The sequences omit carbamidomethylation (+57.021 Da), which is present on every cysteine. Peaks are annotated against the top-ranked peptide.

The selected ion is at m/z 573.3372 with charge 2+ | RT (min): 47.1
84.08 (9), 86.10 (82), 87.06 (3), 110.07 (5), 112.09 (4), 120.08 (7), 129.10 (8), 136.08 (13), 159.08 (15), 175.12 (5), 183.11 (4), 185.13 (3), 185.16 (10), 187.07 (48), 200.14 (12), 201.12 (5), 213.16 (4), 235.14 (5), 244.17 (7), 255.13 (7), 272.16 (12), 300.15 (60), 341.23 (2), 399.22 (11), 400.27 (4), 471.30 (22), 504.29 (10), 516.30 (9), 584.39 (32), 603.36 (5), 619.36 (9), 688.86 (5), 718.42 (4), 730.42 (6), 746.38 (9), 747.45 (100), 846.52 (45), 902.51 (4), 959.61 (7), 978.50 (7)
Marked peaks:
747.45 y(6)
86.10 imm L/I
300.15 b(3)
187.07 b(2)
846.52 y(7)
584.39 y(5)
471.30 y(4)
159.08 a(2)
136.08 imm Y
272.16 a(3)
399.22 b(4)
185.16 LV-CO internal
504.29 YLAR internal
84.08 imm K-NH3
129.10 y(1)-H2O
244.17 y(2)
959.61 y(8)
730.42 y(6)-NH3
213.16 LV internal
400.27 y(3)
902.51 b(8)
112.09 imm R-NH3
185.13 AL internal
341.23 LAR internal
Putative peptide: DALVYLARPK
P(correct): 99%
Modified residues: none; Formula: C53H88N14O14; Share of listed intensity explained: 84%; Backbone bonds with an ion: 7 of 9; Source protein: Kindlin-2 N-terminal domain-containing protein (DPMN_096116, A0A9D4LAJ9); Organism: Dreissena polymorpha; Precursor neutral mass: 1144.660 Da; Order taken from the database: D1-A2, P9-K10

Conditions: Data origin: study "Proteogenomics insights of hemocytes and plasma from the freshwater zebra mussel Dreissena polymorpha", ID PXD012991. The sample derives from Dreissena polymorpha. Proteins were digested with trypsin. Spectra from Q Exactive.